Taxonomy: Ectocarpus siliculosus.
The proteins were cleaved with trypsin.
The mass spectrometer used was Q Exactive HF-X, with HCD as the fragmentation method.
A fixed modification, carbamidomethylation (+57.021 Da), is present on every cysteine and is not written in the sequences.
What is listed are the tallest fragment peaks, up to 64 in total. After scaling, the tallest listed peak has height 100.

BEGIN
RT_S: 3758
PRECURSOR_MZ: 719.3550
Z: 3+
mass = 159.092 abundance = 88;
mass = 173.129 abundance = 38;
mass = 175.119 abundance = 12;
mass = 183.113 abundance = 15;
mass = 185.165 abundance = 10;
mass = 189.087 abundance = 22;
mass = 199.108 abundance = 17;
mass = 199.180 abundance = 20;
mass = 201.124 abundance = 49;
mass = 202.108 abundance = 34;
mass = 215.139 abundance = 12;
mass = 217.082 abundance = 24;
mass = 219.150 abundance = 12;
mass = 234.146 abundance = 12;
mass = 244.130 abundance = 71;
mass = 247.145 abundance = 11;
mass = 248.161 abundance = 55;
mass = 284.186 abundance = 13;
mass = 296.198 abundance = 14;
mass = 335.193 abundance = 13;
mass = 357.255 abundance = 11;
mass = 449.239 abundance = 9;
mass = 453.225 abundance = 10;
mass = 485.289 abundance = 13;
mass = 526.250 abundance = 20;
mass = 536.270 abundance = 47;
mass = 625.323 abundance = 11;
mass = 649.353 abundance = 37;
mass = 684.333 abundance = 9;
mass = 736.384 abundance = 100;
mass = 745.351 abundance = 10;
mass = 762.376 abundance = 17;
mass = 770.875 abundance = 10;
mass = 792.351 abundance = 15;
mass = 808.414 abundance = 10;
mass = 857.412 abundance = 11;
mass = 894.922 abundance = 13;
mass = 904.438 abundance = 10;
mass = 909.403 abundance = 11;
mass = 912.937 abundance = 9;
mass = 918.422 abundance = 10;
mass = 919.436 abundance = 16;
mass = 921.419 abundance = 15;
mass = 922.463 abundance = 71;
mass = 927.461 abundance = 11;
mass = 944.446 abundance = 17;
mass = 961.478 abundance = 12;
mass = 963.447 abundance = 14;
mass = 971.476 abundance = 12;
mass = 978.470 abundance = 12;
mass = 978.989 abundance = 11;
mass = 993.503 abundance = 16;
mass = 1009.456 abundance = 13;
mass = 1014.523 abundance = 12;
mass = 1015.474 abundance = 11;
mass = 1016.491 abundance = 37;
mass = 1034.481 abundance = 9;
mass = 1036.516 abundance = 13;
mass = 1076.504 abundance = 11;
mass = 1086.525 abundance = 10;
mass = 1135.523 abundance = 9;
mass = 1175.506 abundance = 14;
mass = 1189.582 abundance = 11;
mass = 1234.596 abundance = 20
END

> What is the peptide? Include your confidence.
#1 VTLEGKDTGDFAWSLSNTSK, probability 99%

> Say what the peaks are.
- a2, 173.129
- b2-H2O, 183.113
- int TS, 189.087
- b2, 201.124
- int TL, 215.139
- int DT, 217.082
- y2, 234.146
- int KD, 244.130
- b3-H2O, 296.198
- y3, 335.193
- y4, 449.239
- y8-NH3^2, 453.225
- y5, 536.270
- y6, 649.353
- y7, 736.384
- b14-H2O^2, 745.351
- y16^2, 857.412
- y8, 922.463
- y18^2, 978.470
- y9, 993.503
- b10, 1016.491
- b12, 1234.596

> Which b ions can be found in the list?
b2, b10 and b12.

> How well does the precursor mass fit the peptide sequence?
m/z calculated: 719.3551. Resulting error: -0.1 ppm.

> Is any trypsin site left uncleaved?
1 skipped, after K6.

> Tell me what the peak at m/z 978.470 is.
m/z 978.470 is assigned as y18^2, that is, the last 18 residues (LEGKDTGDFAWSLSNTSK), charge 2+.